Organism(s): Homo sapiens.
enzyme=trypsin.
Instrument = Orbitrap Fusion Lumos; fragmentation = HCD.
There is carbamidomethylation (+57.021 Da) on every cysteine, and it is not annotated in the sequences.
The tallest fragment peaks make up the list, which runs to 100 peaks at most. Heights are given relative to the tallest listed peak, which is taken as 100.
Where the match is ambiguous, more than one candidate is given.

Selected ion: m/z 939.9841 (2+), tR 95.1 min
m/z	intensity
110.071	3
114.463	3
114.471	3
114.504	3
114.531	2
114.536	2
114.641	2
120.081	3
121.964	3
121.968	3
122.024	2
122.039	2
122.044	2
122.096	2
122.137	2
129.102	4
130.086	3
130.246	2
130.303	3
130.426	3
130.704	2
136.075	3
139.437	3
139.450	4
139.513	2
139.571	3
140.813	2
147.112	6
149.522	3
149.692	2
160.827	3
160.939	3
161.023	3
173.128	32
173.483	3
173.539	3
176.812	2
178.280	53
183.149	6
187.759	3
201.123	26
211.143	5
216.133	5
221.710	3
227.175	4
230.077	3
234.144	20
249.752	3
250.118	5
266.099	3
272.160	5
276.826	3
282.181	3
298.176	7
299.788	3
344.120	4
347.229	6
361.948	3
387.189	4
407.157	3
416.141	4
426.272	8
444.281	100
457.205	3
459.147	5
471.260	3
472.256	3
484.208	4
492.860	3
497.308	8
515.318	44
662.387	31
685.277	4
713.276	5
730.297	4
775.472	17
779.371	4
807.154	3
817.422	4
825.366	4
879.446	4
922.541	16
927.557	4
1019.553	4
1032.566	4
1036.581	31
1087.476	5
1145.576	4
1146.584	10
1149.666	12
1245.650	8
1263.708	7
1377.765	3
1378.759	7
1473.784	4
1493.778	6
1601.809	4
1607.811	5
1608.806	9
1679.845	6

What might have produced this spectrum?
- SLADDNNLNFLFAPLSK | confident

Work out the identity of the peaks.
immonium F 120.081, y1-H2O 129.102, y1-NH3 130.086, y1 147.112, a2 173.128, int(PL-CO) 183.149, b2 201.123, int(PL) 211.143, y2-H2O 216.133, int(DN) 230.077, y2 234.144, b3 272.160, int(APL) 282.181, int(PLS) 298.176, int(DNN) 344.120, y3 347.229, b4 387.189, int(ADDN) 416.141, y4-H2O 426.272, y4 444.281, int(DNNL) 457.205, int(DDNN) 459.147, b5-H2O 484.208, y5-H2O 497.308, y5 515.318, y6 662.387, b7-NH3 713.276, b7 730.297, y7 775.472, b8-H2O 825.366, y8 922.541, y9-NH3 1019.553, y9 1036.581, b10-NH3 1087.476, y10 1149.666, y11 1263.708, y14 1607.811, y14 iso1 1608.806

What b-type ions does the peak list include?
b2, b3, b4 and b7.

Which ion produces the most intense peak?
m/z 444.281, ion y4, the last 4 residues (PLSK), charge 1+.